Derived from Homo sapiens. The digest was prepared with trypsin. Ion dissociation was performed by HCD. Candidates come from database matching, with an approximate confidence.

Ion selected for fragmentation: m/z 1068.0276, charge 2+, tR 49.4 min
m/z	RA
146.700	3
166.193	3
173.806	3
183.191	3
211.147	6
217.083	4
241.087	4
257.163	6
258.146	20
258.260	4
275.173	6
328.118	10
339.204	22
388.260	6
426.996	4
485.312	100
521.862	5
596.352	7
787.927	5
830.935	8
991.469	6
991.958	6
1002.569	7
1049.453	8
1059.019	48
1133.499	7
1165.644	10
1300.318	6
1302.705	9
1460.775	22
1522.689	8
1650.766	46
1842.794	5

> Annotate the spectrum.
275.17 y2 | 388.26 y3 | 485.31 y4 | 1002.57 y8 | 1165.64 y9 | 1302.71 y10 | 1460.78 y12 | 830.94 y14++ | 217.08 b2 | 1133.50 b10 | 1522.69 b13 | 1650.77 b14 | 257.16 y2-H2O | 258.15 y2-NH3 | 596.35 y5-NH3 | 328.12 b3-H2O | 1059.02 prec-H2O++ | 211.15 internal PL | 339.20 internal LQP

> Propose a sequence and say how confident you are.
{"ESEESIGTHYEFLQPLQK": "very strong"}

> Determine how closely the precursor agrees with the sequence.
Calc. m/z 1068.0182, error +8.8 ppm.